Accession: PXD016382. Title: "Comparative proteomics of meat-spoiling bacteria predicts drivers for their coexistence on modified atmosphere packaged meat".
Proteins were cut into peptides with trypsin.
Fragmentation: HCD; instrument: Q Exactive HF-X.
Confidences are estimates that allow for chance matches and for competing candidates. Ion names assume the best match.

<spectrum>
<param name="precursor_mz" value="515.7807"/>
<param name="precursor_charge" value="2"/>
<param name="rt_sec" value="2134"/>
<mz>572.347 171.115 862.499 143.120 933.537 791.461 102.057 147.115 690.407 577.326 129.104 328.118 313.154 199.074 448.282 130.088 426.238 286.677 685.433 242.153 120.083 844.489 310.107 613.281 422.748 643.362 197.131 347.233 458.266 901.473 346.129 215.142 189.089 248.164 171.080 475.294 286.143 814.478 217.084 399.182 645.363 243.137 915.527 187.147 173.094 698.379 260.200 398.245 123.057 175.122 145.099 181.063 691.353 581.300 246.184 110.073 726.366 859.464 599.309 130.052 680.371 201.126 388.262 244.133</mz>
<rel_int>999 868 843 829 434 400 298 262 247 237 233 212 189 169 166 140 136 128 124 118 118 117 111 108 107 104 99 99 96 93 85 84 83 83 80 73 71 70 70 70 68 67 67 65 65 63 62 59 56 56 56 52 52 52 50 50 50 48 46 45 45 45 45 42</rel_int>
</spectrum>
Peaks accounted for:
m/z 147.115: y1 +K
m/z 260.200: y2 +I
m/z 388.262: y4 +GA
m/z 475.294: y5 +S
m/z 572.347: y6 +P
m/z 286.677: y6++
m/z 685.433: y7 +L
m/z 814.478: y8 +E
m/z 217.084: b2 +ES
m/z 346.129: b3 +E
m/z 129.104: y1-H2O
m/z 130.088: y1-NH3
m/z 458.266: y5-NH3
m/z 199.074: b2-H2O
m/z 328.118: b3-H2O
m/z 102.057: a1
m/z 189.089: a2
m/z 242.153: internal GAI
m/z 313.154: internal PSGA
m/z 426.238: internal PSGAI
Leading candidate: ESELPSGAIK
P(correct): 99%
Other contenders: none close
Modifications: none; Calculated monoisotopic mass: 1029.5342 Da; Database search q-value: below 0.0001
Likely also present: FNHVDLEGGDNVTK (3+), giving y2 248.164, y3 347.233, b3 399.182, b5 613.281, b6 726.366